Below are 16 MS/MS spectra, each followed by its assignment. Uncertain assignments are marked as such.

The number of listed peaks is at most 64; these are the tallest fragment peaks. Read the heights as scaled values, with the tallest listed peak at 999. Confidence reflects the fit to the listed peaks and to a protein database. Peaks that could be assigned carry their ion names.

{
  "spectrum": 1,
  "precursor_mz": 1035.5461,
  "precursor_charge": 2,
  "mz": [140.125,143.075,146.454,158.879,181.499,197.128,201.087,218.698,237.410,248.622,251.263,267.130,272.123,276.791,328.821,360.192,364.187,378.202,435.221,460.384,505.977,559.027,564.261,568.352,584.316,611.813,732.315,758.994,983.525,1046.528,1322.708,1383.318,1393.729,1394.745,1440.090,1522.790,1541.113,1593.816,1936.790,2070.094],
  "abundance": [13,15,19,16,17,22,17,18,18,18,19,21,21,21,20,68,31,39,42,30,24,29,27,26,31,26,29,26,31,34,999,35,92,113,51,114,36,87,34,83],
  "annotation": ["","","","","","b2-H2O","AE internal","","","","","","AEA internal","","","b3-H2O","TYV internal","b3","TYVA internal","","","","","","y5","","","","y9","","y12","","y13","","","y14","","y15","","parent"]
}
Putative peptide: LTYVAEAPELTQGLSNVHK 90%

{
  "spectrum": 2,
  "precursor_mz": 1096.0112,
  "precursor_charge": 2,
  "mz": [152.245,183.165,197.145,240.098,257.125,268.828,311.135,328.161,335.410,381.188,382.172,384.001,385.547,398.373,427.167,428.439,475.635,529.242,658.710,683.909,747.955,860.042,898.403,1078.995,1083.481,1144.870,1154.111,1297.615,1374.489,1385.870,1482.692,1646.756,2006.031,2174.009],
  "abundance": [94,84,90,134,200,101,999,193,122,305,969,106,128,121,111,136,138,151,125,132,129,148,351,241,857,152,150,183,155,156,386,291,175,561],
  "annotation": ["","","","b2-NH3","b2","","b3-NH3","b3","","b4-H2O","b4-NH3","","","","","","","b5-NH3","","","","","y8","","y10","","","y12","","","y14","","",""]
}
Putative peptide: QQAAFYGQTLGQAQAHSQEQ 90%

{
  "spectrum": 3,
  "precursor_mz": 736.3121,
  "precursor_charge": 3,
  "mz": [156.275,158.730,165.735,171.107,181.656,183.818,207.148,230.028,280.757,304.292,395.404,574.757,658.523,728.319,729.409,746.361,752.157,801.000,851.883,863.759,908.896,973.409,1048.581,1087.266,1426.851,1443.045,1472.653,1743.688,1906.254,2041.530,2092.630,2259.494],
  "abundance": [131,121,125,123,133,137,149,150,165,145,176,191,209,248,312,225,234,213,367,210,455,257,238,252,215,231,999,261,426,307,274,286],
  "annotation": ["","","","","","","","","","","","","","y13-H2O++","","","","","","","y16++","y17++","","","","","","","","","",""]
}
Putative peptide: SSSEDDIEQQESHSVESGEK 60%

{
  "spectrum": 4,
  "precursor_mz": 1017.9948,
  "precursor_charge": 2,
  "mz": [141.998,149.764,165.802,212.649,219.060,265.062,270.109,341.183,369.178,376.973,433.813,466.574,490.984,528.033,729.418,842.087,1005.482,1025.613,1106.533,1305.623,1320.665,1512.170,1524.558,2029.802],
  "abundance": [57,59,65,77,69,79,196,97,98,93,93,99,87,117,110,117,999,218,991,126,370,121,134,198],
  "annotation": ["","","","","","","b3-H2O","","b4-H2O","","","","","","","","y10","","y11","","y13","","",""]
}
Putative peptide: EGTVEAQTLTPSDLSGSSQK 60%

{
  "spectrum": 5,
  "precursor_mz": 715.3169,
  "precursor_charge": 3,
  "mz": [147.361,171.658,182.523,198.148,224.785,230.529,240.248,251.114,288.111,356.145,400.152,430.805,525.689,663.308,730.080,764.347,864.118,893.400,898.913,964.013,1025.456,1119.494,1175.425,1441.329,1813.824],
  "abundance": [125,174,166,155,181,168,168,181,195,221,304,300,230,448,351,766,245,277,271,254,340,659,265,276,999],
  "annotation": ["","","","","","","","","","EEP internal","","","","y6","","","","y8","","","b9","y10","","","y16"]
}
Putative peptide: ESNPPKNEEPEETSDSAQR 90%

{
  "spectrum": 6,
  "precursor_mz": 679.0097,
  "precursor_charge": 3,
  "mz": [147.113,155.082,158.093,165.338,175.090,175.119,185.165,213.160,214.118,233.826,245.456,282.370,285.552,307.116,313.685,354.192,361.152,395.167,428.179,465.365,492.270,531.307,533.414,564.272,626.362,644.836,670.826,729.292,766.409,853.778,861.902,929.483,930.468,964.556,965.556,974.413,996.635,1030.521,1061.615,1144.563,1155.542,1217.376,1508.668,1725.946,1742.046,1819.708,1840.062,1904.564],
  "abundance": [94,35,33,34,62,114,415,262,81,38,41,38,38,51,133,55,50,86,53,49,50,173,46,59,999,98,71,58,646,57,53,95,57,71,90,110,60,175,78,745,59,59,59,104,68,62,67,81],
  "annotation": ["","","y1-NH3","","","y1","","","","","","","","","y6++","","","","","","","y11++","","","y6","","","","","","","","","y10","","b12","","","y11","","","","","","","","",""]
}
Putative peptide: AASGGSSGENVGPPAAVPGPLSR 60%

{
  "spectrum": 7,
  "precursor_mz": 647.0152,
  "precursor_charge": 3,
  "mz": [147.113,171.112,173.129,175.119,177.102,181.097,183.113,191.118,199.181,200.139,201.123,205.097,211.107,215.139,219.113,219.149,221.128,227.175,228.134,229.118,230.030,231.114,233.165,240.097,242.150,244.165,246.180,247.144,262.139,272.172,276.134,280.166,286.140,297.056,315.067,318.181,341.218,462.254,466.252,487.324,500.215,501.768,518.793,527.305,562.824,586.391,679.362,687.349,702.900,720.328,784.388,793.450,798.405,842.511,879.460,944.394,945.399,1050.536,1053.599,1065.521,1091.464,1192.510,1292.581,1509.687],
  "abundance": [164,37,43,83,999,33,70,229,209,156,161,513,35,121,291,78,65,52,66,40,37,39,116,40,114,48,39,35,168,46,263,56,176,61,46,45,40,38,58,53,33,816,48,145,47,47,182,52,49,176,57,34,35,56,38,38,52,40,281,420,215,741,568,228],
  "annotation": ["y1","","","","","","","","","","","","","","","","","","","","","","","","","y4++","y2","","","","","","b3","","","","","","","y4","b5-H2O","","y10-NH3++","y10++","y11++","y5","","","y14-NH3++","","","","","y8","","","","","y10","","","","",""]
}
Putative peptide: DGLMTPTVAPNGAQVLQVK 90%

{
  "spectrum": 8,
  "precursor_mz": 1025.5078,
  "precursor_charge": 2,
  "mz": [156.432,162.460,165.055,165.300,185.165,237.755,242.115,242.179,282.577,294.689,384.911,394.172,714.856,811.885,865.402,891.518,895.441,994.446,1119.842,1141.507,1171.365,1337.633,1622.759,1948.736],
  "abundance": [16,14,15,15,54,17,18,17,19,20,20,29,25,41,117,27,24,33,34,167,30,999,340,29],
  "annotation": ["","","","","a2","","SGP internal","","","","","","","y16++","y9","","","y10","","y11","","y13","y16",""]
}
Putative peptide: LVASGPSTPVFETEGSAGTSR 90%

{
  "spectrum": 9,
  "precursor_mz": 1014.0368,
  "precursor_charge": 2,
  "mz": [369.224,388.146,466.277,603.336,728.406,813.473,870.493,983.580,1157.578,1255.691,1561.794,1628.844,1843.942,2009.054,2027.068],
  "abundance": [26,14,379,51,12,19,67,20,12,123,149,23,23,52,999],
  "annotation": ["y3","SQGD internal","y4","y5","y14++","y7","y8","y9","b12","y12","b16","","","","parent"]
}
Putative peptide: LASQGDSIGSQLGPIHPPPR 90%

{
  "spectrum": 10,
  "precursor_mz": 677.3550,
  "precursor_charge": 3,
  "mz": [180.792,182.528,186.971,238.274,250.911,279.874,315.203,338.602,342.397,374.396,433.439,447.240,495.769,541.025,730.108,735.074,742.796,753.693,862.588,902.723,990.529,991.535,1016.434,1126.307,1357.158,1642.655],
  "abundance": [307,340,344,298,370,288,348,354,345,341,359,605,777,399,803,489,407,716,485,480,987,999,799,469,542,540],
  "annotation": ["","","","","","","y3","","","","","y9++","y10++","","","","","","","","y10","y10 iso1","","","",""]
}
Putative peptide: HAPPPAAVNGQPPPEPSAPAK 60%

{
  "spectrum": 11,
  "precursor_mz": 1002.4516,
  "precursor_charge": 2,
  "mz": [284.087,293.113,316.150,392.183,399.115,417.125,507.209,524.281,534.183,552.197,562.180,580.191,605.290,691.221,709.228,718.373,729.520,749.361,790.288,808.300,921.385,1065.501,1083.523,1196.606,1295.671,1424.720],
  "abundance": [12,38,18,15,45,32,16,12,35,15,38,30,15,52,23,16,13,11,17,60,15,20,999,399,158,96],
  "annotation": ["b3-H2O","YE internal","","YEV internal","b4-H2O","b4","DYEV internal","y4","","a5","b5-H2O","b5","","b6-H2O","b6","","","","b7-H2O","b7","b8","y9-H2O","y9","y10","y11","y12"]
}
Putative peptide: EGDDYEVLPNSNFYVSR 90%

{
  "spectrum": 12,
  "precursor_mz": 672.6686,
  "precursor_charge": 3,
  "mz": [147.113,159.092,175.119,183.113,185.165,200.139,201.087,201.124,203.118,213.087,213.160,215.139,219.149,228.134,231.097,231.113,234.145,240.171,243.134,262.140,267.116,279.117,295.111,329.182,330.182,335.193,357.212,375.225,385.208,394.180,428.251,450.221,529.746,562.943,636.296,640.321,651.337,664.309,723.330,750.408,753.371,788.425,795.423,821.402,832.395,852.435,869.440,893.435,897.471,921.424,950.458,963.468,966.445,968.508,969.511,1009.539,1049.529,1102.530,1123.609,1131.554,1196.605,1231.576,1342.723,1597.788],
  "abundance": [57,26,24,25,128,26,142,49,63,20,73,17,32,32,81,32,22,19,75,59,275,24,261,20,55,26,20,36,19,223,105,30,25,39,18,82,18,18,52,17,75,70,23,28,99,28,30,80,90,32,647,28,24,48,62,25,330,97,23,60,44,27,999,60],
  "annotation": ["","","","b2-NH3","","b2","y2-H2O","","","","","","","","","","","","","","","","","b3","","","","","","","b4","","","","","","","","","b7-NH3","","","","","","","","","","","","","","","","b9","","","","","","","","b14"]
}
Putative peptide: AKEVPLENQLQSMEVTEA 90%

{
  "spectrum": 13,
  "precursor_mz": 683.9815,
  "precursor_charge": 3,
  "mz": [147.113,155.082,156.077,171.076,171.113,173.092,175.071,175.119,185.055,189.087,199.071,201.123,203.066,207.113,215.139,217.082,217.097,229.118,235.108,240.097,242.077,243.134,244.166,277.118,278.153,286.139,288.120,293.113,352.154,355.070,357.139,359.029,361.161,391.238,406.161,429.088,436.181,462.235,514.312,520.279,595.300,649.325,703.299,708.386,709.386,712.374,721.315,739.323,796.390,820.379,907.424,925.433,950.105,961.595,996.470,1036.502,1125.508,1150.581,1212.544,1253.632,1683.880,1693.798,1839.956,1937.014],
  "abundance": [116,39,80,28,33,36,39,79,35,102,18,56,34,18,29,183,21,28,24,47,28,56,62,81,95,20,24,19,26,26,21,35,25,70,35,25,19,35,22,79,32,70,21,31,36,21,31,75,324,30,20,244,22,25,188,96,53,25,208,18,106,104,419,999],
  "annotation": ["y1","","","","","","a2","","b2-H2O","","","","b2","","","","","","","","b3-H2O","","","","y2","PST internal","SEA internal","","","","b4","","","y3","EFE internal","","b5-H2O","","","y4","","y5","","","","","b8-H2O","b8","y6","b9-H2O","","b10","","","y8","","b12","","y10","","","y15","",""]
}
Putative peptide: DSGPPPSTVSEAEFEEIMK 99%

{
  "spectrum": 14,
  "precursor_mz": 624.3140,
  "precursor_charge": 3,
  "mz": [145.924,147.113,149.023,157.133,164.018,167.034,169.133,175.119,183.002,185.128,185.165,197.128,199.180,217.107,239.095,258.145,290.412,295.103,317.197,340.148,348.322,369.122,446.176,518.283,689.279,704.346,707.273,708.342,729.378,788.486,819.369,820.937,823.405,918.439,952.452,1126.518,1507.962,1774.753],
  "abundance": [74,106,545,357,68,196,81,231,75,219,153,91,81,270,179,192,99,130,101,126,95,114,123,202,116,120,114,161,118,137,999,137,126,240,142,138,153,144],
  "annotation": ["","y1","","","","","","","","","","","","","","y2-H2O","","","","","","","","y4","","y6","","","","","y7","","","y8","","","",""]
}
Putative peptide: EELNSPVAIVDADLEEK 90%

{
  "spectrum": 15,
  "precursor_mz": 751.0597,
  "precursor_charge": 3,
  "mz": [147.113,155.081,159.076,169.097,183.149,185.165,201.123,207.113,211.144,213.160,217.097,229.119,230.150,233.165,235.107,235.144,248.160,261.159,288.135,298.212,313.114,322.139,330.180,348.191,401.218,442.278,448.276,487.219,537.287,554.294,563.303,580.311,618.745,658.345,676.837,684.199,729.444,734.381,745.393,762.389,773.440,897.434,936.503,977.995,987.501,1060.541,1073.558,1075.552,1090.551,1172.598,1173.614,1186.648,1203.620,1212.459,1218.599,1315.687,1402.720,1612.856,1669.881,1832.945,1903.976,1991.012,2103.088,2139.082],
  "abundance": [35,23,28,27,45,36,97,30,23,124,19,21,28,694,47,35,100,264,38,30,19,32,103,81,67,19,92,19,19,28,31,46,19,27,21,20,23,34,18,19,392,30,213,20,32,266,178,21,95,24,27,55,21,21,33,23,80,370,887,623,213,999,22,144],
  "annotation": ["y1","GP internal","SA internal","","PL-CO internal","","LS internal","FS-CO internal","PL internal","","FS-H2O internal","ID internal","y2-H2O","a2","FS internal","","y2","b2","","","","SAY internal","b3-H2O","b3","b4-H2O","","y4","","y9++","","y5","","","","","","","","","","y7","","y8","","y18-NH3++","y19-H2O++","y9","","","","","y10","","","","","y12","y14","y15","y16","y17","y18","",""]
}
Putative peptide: LFSAYGPLSELHYPIDSLTK 99%

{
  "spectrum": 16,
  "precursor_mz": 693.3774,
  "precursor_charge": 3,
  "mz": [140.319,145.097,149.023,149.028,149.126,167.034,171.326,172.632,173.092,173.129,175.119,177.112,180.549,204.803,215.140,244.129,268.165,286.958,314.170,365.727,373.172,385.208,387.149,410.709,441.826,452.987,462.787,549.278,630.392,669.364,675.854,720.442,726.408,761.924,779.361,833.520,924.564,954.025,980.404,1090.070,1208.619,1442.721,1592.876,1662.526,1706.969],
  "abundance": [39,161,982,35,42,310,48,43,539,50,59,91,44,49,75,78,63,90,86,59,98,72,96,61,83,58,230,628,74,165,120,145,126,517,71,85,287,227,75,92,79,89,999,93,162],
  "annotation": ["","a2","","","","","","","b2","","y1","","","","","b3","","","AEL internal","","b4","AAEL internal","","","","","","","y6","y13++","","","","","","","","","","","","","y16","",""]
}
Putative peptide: TAAELAAIAGEHELAASLALR 90%

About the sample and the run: The sample was obtained from Mus musculus. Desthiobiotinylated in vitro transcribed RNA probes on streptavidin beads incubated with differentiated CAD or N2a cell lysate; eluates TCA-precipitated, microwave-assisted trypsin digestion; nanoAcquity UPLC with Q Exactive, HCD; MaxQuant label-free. Proteolysis was carried out with trypsin. Acquisition instrument: Q Exactive HF. Fragment m/z values are singly charged equivalents where a charge could be assigned, and as recorded otherwise.